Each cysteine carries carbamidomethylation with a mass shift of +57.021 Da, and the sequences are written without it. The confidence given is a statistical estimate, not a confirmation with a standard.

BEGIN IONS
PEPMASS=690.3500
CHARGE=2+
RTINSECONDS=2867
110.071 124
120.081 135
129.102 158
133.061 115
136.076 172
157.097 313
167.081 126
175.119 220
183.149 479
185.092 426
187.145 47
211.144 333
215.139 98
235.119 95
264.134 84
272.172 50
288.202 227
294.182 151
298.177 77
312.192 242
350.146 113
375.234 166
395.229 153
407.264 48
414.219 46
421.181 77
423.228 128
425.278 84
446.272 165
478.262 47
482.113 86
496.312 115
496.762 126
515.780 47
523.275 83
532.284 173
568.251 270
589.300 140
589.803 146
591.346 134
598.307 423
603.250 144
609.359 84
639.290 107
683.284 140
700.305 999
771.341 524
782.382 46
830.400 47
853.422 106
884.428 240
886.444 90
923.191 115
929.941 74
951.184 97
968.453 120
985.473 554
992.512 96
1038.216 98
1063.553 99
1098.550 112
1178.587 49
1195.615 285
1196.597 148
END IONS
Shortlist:
* PSPLTLAPHDFAN	0.99
Modifications: none | Calculated monoisotopic mass: 1378.6881 Da | Precursor mass error: -1.9 ppm | Intensity explained: 72% | Bond coverage: 8 of 12 | From protein: Coatomer subunit beta (COPB1, P53618) | Location: 772-784 | Organism: Homo sapiens | Neutral mass: 1378.685 Da | Order taken from the database: P1-S2, H9-A12
Fragment annotation: 110.071 = imm. H; 120.081 = imm. F; 133.061 = y1; 157.097 = a2; 167.081 = b2-H2O; 183.149 = int PL-CO; 185.092 = b2; 187.145 = int LT-CO; 211.144 = int PL; 215.139 = int LT; 235.119 = int PH; 264.134 = b3-H2O; 294.182 = int PLT-H2O; 298.177 = int SPL; 312.192 = int PLT; 350.146 = int PHD; 395.229 = b4; 421.181 = int APHD; 425.278 = int PLTL; 478.262 = b5-H2O; 496.312 = int PLTLA; 568.251 = int PHDFA; 589.300 = y11-H2O 2+; 589.803 = y11-H2O 2+ isotope; 591.346 = b6-H2O; 598.307 = y11 2+; 603.250 = y5; 609.359 = b6; 683.284 = y6-NH3; 700.305 = y6; 771.341 = y7; 884.428 = y8; 968.453 = y9-NH3; 985.473 = y9; 1098.550 = y10; 1178.587 = y11-NH3; 1195.615 = y11

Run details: The specimen is from Homo sapiens. Tandem mass spectra were obtained by HCD.